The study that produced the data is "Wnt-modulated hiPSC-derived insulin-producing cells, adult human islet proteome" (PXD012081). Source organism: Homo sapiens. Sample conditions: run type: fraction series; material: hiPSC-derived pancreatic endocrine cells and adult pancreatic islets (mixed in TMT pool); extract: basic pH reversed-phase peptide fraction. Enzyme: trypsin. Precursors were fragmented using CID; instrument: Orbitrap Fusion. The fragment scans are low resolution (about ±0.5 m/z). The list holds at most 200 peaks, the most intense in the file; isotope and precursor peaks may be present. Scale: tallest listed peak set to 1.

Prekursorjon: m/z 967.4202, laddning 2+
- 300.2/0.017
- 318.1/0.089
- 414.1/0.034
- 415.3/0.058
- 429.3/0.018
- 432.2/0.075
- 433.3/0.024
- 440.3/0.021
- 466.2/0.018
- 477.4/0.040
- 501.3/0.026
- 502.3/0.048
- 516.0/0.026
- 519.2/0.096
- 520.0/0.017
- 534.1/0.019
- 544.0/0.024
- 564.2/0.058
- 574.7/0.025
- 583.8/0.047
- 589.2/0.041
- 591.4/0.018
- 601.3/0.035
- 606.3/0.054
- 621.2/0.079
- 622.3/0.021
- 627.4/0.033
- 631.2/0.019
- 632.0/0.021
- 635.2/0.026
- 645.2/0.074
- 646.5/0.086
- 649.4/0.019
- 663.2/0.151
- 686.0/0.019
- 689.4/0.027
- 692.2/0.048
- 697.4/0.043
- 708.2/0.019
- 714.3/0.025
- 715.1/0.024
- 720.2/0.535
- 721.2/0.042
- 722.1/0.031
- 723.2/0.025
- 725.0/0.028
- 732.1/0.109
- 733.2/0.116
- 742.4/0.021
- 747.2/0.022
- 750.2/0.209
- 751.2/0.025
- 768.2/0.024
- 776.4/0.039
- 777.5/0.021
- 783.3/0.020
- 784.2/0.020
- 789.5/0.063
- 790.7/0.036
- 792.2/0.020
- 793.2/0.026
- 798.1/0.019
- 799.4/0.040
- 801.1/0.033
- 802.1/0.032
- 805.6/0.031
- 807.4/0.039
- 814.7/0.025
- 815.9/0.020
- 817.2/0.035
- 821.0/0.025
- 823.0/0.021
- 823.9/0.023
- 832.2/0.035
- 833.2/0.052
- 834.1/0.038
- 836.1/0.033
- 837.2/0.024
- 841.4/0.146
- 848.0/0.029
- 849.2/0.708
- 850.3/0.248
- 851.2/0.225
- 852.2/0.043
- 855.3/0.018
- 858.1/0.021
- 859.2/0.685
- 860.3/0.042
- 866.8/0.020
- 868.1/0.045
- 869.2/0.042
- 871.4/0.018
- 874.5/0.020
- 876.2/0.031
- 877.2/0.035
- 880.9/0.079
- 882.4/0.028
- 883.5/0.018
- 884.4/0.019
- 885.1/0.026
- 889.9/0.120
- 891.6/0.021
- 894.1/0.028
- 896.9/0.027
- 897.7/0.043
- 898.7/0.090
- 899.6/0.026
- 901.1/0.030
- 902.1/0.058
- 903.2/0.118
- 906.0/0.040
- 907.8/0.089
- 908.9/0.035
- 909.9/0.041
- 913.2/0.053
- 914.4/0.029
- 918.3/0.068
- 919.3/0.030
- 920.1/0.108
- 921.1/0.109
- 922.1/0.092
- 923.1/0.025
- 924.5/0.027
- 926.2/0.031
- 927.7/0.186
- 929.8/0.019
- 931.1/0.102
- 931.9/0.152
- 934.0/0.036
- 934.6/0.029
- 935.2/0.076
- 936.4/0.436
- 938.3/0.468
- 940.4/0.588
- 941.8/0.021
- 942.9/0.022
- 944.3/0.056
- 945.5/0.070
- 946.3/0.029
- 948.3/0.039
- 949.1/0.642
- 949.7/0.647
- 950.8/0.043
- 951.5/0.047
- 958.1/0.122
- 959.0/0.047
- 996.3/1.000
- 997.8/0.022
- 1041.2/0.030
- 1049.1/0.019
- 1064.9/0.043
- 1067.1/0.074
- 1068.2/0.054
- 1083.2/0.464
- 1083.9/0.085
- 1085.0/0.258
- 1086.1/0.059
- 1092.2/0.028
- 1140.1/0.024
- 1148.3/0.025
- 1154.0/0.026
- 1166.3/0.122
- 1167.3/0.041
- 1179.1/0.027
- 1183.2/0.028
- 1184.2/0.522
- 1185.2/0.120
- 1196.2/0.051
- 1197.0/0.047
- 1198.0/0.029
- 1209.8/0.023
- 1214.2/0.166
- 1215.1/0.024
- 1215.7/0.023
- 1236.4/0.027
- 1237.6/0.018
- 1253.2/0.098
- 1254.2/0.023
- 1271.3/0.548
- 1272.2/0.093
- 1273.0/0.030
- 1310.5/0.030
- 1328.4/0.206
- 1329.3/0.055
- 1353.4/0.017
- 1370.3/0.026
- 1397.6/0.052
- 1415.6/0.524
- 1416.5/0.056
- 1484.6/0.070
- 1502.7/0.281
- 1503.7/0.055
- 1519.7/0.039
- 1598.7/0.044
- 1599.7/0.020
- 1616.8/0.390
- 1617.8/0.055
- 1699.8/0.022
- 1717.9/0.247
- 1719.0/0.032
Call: (tmt)-SC(cam)SGVEFSTSGHAYTD (90%)
Modifications: a TMT 6/10/11-plex tag on the N-terminus and carbamidomethylation on C2
Elemental formula: C78[13C]4H121N20[15N]O31S
Monoisotopic mass: 1932.8363 Da
Mass error: -5.4 ppm
Cleavages seen: 9 of 15
Taxon: Homo sapiens
Specificity: one end was not made by the enzyme
Residues whose order the peaks leave open: S1-S3, H12-D16
Peak annotations: b_4 (621.2); b_4 isotope (622.3); y_6 (663.2); a_5 (692.2); b_5 (720.2); b_5 isotope (721.2); y_7-H2O (732.1); b_12++ or y_7-NH3 (733.2); y_7 (750.2); y_7 isotope (751.2); b_6 (849.2); b_6 isotope (850.3); y_9-H2O (920.1); y_9 (938.3); precursor-H2O++ (958.1); b_7 (996.3); b_8 (1083.2); y_10 (1085.0); y_10 isotope (1086.1); b_9-H2O (1166.3); b_9-H2O isotope (1167.3); b_9 (1184.2); b_9 isotope (1185.2); y_11 (1214.2); y_11 isotope (1215.1); b_10-H2O (1253.2); b_10-H2O isotope (1254.2); b_10 (1271.3); b_10 isotope (1272.2); b_11-H2O (1310.5); b_11 (1328.4); b_11 isotope (1329.3); y_13 (1370.3)